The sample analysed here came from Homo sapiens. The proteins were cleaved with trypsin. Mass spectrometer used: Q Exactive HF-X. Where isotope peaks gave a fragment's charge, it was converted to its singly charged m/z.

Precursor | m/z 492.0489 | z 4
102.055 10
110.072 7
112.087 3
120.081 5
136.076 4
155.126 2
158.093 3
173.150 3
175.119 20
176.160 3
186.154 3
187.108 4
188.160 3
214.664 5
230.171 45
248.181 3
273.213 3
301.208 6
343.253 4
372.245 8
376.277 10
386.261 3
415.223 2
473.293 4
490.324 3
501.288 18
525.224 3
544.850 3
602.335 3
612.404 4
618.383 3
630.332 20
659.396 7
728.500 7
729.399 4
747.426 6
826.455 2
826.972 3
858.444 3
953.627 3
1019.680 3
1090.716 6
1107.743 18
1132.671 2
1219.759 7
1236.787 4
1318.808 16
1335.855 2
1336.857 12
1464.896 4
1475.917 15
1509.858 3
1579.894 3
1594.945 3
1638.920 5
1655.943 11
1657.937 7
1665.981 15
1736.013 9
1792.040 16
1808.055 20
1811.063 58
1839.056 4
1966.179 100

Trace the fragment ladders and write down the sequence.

From precursor m/z 492.0489 and charge 4+, the neutral mass comes to 1964.166 Da.

y series, read from the C-terminus, starting from water plus a proton (19.018):
y1 175.119: +156.101 = R
y? 1107.743: +932.624 = a gap, not read here
y? 1236.787: +129.044 = E
y? 1335.855: +99.068 = V
y? 1464.896: +129.041 = E
From the final y ion to the whole peptide (MH+): 500.28 = perhaps D + R, after taking off the terminal +229.16 (order unknown)

Reading from the N-terminal end, the b series starts at a proton (1.007):
b1 301.208: +300.201 = A with the terminal +229.16
b2 372.245: +71.037 = A
b3 501.288: +129.043 = E
b4 630.332: +129.044 = E
b5 729.399: +99.067 = V
b6 858.444: +129.045 = E

Sequence with mass gaps: [+229.1629]-AAEEVE(932.624 Da)R.

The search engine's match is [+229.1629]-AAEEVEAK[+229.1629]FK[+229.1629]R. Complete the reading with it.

The gap of 932.624 is AK[+229.1629]FK[+229.1629], calculated 932.621.
Its calculated mass is 1964.166 Da, and the precursor gives 1964.166.

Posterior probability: 99%
Fragment ions:
ion	m/z
y1	175.119
y5	1107.743
y6	1236.787
y7	1335.855
y8	1464.896
b1	301.208
b2	372.245
b3	501.288
b4	630.332
b5	729.399
b6	858.444
y1-NH3	158.093
y4-NH3	1019.680
y5-NH3	1090.716
y6-NH3	1219.759
a1	273.213
a3	473.293
a4	602.335
imm E	102.055
imm R-NH3	112.087
imm F	120.081
cleaved tag	230.171